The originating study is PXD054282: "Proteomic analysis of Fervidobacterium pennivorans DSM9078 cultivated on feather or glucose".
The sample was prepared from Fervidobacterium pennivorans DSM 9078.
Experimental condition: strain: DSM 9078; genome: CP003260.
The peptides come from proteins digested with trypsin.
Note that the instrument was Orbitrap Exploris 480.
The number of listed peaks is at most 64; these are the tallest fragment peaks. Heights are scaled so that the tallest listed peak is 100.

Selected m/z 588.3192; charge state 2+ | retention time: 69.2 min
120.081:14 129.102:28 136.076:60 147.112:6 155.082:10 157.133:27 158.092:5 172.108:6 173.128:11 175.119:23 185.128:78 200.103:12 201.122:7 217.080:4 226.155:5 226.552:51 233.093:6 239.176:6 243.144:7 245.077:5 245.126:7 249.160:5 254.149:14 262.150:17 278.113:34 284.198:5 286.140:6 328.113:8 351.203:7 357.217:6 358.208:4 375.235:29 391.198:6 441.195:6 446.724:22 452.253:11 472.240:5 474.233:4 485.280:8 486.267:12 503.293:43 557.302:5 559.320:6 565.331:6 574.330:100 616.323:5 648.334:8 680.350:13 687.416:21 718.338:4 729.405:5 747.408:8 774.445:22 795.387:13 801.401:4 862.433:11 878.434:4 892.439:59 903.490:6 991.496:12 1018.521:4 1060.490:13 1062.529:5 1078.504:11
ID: IAVPDDITGFK
Match confidence: confident, 99%
Competing matches: none
Error: +0.4 ppm | Explained intensity: 33% | Backbone bonds with an ion: 9 of 10 | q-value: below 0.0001 | Source protein: Periplasmic component of amino acid ABC-type transporter/signal transduction system (Ferpe_1931, H9UEN7) | Location: 392-402 | Taxon: Fervidobacterium pennivorans
Peak labels: 147.112 -> y1 | 351.203 -> y3 | 452.253 -> y4 | 565.331 -> y5 | 680.350 -> y6 | 795.387 -> y7 | 892.439 -> y8 | 446.724 -> y8++ | 991.496 -> y9 | 1062.529 -> y10 | 185.128 -> b2 | 284.198 -> b3 | 129.102 -> y1-H2O | 157.133 -> a2 | 328.113 -> int. PDD | 441.195 -> int. PDDI | 120.081 -> immonium F
Likely interfering peptide: YNIKEVDESLAQLSR, charge 3, m/z 588.98; its peaks: 175.119 -> y1 | 262.150 -> y2 | 278.113 -> b2 | 375.235 -> y3 | 391.198 -> b3 | 503.293 -> y4 | 574.330 -> y5 | 648.334 -> b5 | 687.416 -> y6 | 774.445 -> y7 | 862.433 -> b7 | 903.490 -> y8 | 1018.521 -> y9 | 1078.504 -> b9